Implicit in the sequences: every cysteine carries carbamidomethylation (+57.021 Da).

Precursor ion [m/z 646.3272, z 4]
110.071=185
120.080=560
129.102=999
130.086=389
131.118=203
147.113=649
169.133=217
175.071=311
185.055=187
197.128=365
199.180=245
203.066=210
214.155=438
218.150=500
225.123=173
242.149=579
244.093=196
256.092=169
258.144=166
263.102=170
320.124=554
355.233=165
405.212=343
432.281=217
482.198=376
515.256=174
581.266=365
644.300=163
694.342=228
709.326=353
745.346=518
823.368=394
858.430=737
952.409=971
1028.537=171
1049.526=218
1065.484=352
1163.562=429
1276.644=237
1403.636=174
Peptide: DSAAHVQNELIQINSGSDRDTLAK [near certain, 99%]
Formula: C106H176N34O41; Share of listed intensity explained: 65%; Bonds covered: 13 of 23; Measured neutral mass: 2581.280 Da; Stretches of unproven order: D1-S2, A3-H5, I11-Q12, S15-D20, T21-L22
Ions assigned:
110.071=185 = imm H
120.080=560 = ?
129.102=999 = y1-H2O
130.086=389 = y1-NH3
131.118=203 = ?
147.113=649 = y1
169.133=217 = ?
175.071=311 = a2
185.055=187 = b2-H2O
197.128=365 = ?
199.180=245 = ?
203.066=210 = b2
214.155=438 = internal-IQ-CO
218.150=500 = y2
225.123=173 = ?
242.149=579 = internal-IQ
244.093=196 = internal-NE
256.092=169 = b3-H2O
258.144=166 = ?
263.102=170 = ?
320.124=554 = ?
355.233=165 = internal-LIQ
405.212=343 = ?
432.281=217 = y4
482.198=376 = b5
515.256=174 = ?
581.266=365 = b6
644.300=163 = ?
694.342=228 = y13-NH3++
709.326=353 = b7
745.346=518 = ?
823.368=394 = b8
858.430=737 = ?
952.409=971 = b9
1028.537=171 = ?
1049.526=218 = y10
1065.484=352 = b10
1163.562=429 = y11
1276.644=237 = y12
1403.636=174 = ?

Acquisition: Source species: Homo sapiens. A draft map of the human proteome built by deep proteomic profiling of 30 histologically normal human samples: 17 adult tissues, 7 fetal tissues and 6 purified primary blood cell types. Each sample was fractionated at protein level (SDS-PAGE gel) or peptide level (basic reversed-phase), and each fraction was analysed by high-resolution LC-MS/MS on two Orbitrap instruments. The sample: clinical group: histologically normal; time: adult; material: rectum; extract: basic reversed-phase peptide fractionation; method: basic reversed-phase fractionation, LTQ Orbitrap Elite; fraction: 04. Note that fragmentation was by HCD.